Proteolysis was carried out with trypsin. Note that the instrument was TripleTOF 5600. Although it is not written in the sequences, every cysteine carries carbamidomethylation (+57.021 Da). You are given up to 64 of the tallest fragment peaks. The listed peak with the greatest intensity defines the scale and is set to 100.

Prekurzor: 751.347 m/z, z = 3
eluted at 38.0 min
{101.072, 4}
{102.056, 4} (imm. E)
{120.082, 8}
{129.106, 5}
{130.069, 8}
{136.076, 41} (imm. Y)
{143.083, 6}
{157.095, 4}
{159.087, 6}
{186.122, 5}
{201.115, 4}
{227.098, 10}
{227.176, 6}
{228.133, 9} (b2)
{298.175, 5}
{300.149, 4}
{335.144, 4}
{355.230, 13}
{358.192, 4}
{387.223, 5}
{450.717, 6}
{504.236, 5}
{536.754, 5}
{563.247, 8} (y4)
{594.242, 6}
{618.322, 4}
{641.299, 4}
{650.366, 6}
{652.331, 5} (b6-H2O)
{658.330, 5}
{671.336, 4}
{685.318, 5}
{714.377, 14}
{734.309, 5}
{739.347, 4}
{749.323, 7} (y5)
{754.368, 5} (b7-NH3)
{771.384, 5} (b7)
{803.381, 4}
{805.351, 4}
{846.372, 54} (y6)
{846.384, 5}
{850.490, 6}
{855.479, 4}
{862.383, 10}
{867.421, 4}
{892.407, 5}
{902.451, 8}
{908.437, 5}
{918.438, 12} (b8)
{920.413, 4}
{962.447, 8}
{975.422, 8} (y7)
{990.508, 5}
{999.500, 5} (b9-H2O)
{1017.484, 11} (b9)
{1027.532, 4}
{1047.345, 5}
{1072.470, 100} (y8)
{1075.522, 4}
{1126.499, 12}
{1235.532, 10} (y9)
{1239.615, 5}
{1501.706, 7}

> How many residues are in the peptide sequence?
18 amino acid residues.

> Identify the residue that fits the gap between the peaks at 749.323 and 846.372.
The difference is 97.049, which corresponds to proline (P), residue mass 97.053.

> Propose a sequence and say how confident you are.
INDLDVTM[Oxidation]VYPEPWCMPR (confident)